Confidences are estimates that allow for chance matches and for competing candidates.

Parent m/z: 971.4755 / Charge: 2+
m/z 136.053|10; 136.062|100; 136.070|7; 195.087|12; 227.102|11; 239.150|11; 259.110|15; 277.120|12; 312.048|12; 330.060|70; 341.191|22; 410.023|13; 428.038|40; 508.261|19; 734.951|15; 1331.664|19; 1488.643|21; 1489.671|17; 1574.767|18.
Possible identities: {"VRHDVFESYPEELHGK": 0.60}
Measured neutral mass: 1940.936 Da
Identified fragments:
m/z 136.053|10 = none; 136.062|100 = none; 136.070|7 = none; 195.087|12 = none; 227.102|11 = none; 239.150|11 = b2-NH3; 259.110|15 = none; 277.120|12 = none; 312.048|12 = none; 330.060|70 = none; 341.191|22 = y3; 410.023|13 = none; 428.038|40 = none; 508.261|19 = b4; 734.951|15 = none; 1331.664|19 = none; 1488.643|21 = none; 1489.671|17 = none; 1574.767|18 = none.

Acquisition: The biological material was derived from Klebsiella pneumoniae. Recorded for this sample: extract: phosphopeptide enrichment. For digestion, trypsin was used. Instrument of acquisition: TripleTOF 5600.